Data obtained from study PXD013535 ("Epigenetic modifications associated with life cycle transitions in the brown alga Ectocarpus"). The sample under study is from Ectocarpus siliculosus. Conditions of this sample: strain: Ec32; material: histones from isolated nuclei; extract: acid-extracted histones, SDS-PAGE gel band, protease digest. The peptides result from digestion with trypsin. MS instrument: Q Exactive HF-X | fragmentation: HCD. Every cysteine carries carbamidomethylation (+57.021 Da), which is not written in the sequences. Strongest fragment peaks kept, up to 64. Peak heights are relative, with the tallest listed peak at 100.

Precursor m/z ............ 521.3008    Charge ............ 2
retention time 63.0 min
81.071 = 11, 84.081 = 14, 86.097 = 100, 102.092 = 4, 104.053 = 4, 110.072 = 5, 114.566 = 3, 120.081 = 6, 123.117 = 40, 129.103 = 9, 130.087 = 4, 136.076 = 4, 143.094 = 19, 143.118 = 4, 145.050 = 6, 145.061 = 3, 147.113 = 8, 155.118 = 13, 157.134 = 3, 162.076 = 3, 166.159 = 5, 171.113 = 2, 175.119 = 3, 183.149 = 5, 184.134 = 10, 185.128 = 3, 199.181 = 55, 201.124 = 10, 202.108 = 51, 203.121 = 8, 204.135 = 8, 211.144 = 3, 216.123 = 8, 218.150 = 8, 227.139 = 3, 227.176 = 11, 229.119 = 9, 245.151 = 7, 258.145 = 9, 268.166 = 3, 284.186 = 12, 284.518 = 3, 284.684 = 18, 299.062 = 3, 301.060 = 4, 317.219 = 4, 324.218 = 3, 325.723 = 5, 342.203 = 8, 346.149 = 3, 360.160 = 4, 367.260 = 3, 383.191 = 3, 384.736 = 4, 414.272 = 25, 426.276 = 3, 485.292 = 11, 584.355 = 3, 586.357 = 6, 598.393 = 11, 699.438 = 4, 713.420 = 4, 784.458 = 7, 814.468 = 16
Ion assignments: [(147.113, "y1"), (317.219, "y3"), (598.393, "y6"), (713.420, "y7"), (784.458, "y8"), (145.061, "b2"), (258.145, "b3"), (129.103, "y1-H2O"), (130.087, "y1-NH3"), (84.081, "Imm-K-NH3"), (86.097, "Imm-L/I")]
Matches:
#1 SGLADPLAGLK (near certain)
Modified residues: none
Molecular formula: C46H80N12O15
Monoisotopic mass: 1040.5866 Da
Intensity explained: 26%
Bond coverage: 6 of 10
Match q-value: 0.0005
Protein's organism: Ectocarpus siliculosus
Observed mass: 1040.587 Da
Residues whose order the peaks leave open: S1-G2, P6-A8, G9-L10
Probable co-eluting peptide: IIDLTAPIGK, 2+, precursor 520.82. Ions: y2 204.135, b2 227.176, b3 342.203, y4 414.272, y6 586.357, y7 699.438, y8 814.468